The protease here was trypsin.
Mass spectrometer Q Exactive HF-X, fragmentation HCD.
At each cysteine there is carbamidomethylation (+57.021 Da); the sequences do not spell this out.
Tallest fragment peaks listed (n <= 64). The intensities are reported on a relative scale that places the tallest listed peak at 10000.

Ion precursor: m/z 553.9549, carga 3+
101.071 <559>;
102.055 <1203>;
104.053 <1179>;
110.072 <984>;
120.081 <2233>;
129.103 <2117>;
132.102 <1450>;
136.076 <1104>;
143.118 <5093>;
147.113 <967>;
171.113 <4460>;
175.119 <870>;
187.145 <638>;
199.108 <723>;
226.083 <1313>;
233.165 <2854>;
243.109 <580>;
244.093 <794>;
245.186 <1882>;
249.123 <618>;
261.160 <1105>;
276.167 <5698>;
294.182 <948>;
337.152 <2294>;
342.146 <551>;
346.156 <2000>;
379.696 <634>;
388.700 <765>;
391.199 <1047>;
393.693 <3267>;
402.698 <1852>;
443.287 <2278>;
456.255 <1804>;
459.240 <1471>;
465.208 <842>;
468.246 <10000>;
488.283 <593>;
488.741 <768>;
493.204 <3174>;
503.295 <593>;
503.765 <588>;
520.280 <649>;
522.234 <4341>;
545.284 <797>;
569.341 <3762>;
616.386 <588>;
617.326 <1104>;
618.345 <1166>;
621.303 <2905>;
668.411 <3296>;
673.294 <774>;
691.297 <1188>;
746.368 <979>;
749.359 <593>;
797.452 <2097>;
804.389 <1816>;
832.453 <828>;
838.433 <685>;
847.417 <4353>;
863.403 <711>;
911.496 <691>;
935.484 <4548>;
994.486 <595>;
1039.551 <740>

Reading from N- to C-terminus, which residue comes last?
R, arginine.

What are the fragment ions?
immonium Q: 101.071
immonium E: 102.055
immonium M: 104.053
y1: 175.119
y2: 276.167
b4: 456.255
b9²⁺: 520.280
y4: 522.234
b5: 569.341
y5: 621.303
b6: 668.411
y6: 749.359
b7: 797.452
y7: 863.403
b8: 911.496
b9: 1039.551

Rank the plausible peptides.
IRADIVENQVMDTR
Match probability: 0.99
Runners-up: none

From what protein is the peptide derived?
Glutathione S-transferase Mu 1 (Gstm1, P10649), residues 95 to 108.

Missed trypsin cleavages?
The number of missed sites is 1: after R2.

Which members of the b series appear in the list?
b4, b5, b6, b7, b8 and b9.

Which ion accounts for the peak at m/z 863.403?
The ion observed at m/z 863.403 is y7. It represents the last 7 residues (NQVMDTR), charge 1+.